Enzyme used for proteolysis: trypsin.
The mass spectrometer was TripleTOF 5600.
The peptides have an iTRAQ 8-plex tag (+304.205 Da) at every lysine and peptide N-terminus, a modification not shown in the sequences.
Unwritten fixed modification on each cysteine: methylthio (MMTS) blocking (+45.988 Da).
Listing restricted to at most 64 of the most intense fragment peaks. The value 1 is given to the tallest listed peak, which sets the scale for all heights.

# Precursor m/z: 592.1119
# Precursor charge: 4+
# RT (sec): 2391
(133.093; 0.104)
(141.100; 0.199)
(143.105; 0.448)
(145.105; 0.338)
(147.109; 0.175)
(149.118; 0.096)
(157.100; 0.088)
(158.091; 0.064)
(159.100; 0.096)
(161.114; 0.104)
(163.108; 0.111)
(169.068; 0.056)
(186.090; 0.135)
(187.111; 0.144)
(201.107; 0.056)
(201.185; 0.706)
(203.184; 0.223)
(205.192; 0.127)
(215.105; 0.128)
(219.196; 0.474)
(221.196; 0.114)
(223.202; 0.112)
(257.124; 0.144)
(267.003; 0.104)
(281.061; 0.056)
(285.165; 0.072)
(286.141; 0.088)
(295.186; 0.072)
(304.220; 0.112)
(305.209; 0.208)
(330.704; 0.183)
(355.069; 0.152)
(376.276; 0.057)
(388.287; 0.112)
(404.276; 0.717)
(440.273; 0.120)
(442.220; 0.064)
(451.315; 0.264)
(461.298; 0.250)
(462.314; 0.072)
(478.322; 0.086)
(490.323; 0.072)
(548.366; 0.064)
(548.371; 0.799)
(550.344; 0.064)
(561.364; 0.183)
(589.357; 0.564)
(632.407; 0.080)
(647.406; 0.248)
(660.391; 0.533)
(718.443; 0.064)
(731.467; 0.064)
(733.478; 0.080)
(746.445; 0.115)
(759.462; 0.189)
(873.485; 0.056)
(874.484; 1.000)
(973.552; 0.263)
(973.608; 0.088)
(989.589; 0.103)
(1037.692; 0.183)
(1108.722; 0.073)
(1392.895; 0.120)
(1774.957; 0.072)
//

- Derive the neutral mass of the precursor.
  2364.418 Da; that is (m/z − 1.00728) times 4.

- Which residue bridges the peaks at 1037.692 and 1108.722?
  Gap: 71.030 | Match: alanine (A) | Residue mass: 71.037

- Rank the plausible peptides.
  VGQAVDVVGQAGKPK
Confidence: high

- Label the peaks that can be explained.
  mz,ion
874.484,b6
548.371,y2
404.276,b1
589.357,b3
660.391,b4
451.315,y1
973.552,b7
461.298,b2
647.406,y7²⁺
305.209,intact tag
759.462,b5
561.364,a3
1037.692,y4
257.124,int(GQA)
1392.895,y8
1108.722,y5
490.323,int(GK)
731.467,a5
376.276,a1

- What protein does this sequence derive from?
  26S proteasome non-ATPase regulatory subunit 2 (PSMD2, Q13200), residues 846 to 860.

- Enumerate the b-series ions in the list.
  b1, b2, b3, b4, b5, b6 and b7.

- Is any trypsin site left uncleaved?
  The peptide contains none.

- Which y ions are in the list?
  y1, y2, y4, y5, y7 and y8.